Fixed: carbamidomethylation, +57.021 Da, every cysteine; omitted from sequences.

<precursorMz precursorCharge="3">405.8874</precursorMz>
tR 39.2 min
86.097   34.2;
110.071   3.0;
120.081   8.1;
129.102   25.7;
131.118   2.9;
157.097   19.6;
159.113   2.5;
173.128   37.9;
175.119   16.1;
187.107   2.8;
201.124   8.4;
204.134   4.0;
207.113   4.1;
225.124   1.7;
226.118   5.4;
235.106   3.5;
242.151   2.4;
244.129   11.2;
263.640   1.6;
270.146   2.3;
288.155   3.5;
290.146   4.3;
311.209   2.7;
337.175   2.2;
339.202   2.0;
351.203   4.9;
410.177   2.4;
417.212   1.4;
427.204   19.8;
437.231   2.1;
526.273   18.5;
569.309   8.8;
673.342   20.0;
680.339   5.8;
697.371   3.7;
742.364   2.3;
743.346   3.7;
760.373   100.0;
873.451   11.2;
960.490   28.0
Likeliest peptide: VGVSISFVHDR, firm, 99%
PTMs: none
Elemental formula: C54H86N16O16
Monoisotopic mass: 1214.6408 Da
Error: -0.3 ppm
Intensity explained: 91%
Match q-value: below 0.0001
Protein's organism: Sordaria macrospora
What each peak is:
  175.119 y(1)
  290.146 y(2)
  427.204 y(3)
  526.273 y(4)
  263.640 y(4)++
  673.342 y(5)
  337.175 y(5)++
  760.373 y(6)
  873.451 y(7)
  437.231 y(7)++
  960.490 y(8)
  157.097 b(2)
  410.177 y(3)-NH3
  742.364 y(6)-H2O
  743.346 y(6)-NH3
  129.102 a(2)
  159.113 int. VS-CO
  173.128 int. SI-CO
  187.107 int. VS
  201.124 int. SI
  207.113 int. SF-CO
  226.118 int. GVS-H2O
  235.106 int. SF
  244.129 int. GVS
  270.146 int. SIS-H2O
  288.155 int. SIS
  86.097 immonium L/I
  110.071 immonium H
  120.081 immonium F

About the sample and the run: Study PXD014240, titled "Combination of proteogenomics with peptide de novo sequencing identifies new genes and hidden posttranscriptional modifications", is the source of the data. Sample origin: Sordaria macrospora. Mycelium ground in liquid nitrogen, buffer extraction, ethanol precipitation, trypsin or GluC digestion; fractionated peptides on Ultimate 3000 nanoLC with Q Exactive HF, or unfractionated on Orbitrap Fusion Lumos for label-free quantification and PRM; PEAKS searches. Recorded for this sample: strain: R19027 (wild type); genotype: wild type; genome: PRJNA391581; material: mycelium; time: 7 days; medium: BMM liquid medium; method: trypsin digestion, pH 8. Proteins were cut into peptides with trypsin.